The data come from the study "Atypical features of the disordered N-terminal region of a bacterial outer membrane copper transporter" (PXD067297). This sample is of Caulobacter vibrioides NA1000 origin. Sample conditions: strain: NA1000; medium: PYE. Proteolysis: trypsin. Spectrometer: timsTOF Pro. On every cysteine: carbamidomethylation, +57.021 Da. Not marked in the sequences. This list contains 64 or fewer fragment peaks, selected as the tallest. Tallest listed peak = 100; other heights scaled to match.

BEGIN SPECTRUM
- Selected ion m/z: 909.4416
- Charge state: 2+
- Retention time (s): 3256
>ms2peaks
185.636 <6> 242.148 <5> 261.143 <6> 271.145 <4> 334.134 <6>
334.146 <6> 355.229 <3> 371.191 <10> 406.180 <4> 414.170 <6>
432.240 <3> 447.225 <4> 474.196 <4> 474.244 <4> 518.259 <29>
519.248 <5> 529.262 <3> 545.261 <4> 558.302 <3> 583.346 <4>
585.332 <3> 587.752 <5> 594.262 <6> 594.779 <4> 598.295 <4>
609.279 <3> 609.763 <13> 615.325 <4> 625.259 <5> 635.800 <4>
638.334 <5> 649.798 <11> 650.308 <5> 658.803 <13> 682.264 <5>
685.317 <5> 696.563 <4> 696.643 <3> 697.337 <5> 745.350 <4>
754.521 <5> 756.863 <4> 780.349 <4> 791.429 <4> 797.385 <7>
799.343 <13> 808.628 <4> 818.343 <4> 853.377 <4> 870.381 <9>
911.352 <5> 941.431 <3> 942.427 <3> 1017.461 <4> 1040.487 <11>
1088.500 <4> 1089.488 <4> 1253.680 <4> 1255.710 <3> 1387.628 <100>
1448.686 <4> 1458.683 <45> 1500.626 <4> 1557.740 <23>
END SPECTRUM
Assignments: y2 +LE 261.14; b4 371.19; b5 +F 518.26; b14 1387.63; b15 +A 1458.68; b16 +V 1557.74; y6-18 583.35; b8-18 797.39; internal VAA 242.15
Proposed sequence: LADAFPEADADTVAAVLE - fair, 65%
Neutral mass: 1816.869 Da